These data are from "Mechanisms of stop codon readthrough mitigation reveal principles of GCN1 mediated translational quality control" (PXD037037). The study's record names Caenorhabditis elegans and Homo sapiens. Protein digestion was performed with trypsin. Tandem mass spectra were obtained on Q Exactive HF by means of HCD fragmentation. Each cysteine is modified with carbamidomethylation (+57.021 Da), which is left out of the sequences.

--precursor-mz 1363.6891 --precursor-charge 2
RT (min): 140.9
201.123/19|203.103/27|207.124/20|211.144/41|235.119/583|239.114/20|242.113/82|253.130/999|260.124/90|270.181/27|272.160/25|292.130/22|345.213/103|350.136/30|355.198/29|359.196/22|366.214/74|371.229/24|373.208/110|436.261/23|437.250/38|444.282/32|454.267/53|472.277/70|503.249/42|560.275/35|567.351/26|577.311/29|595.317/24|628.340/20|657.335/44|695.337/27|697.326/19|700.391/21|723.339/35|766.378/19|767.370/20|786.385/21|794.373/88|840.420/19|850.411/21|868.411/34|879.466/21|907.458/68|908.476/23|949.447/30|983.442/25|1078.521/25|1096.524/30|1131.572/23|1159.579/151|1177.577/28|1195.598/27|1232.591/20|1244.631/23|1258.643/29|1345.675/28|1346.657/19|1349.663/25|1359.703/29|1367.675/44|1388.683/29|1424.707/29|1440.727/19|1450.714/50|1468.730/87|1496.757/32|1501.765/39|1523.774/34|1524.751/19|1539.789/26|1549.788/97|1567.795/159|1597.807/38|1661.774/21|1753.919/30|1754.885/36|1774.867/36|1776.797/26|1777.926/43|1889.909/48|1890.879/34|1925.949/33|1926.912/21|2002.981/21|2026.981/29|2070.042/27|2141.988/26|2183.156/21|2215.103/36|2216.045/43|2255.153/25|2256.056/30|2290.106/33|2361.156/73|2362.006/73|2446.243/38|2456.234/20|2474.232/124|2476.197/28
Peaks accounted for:
253.13	y2 +PH
366.21	y3 +L
437.25	y4 +A
657.34	y6 +GY
786.39	y7 +E
949.45	y8 +Y
1159.58	y10 +PI
1258.64	y11 +V
1359.70	y12 +T
1496.76	y13 +H
1597.81	y14 +T
1753.92	y16 +GV
1925.95	y18 +GD
2026.98	y19 +T
2141.99	y20 +D
1177.58	y22^2 +VL
203.10	b2 +TT
260.12	b3 +G
373.21	b4 +I
472.28	b5 +V
700.39	b7 +LD
1367.68	b14
1468.73	b15 +T
1567.80	b16 +V
1777.93	b18 +PI
2070.04	b20 +YE
2290.11	b22 +GY
2361.16	b23 +A
2474.23	b24 +L
235.12	y2-H2O
242.11	b3-H2O
355.20	b4-H2O
454.27	b5-H2O
567.35	b6-H2O
1349.66	b14-H2O
1450.71	b15-H2O
1549.79	b16-H2O
2456.23	b24-H2O
345.21	a4
444.28	a5
1440.73	a15
2446.24	a24
201.12	int(VT)
211.14	int(PI)
239.11	int(TH)
270.18	int(GIV)
272.16	int(TGI)
292.13	int(GYA)
350.14	int(YEG)
371.23	int(TGIV)
503.25	int(PIYE)
560.28	int(PIYEG)
723.34	int(PIYEGY)
First choice: TTGIVLDTGDGVTHTVPIYEGYALPH
Confidence: 0.99
Not ruled out: nothing close
Modified residues: none | Calculated monoisotopic mass: 2725.3599 Da | Explained intensity: 74% | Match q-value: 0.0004 | Protein's organism: Caenorhabditis elegans | Termini: one end was not made by the enzyme